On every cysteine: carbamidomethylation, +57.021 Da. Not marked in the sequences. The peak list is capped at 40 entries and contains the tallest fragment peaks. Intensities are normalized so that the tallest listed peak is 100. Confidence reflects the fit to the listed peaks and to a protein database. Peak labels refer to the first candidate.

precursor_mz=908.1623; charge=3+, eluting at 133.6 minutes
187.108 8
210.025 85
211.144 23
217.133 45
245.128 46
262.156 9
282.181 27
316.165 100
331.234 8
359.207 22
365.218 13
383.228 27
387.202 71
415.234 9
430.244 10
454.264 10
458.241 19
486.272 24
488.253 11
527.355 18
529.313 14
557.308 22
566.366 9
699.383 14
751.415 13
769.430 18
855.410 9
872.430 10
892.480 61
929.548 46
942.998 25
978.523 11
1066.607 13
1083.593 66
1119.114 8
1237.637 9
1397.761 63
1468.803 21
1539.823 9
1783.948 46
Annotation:
int. APF	316.165
int. APFA	387.202
y(21)++	1083.593
y(13)	1397.761
y(17)++	892.480
y(9)	929.548
int. PF	245.128
y(17)	1783.948
int. PF-CO	217.133
int. PIAT	383.228
int. API	282.181
y(18)++	942.998
b(5)	486.272
int. PI	211.144
b(6)	557.308
y(14)	1468.803
y(5)	527.355
a(6)	529.313
y(13)++	699.383
y(10)	1066.607
y(19)++	978.523
b(4)	415.234
y(15)	1539.823
y(22)++	1119.114
y(3)	331.234
Best match: VAPFAAPIATPFAAPYAHPYAAPVLAK
Estimated confidence: 99%
Modifications: none | Elemental formula: C134H196N30O31 | Calculated monoisotopic mass: 2721.4683 Da | Mass error: -1.2 ppm | Explained intensity: 76% | Bond coverage: 13 of 26 | Species: Drosophila melanogaster

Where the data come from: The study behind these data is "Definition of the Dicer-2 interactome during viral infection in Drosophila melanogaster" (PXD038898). Sample species: Drosophila melanogaster. Conditions of this sample: material: whole adult flies; extract: anti-GFP immunoprecipitate. Digestion was done with trypsin. Mass spectrometer used: Q Exactive.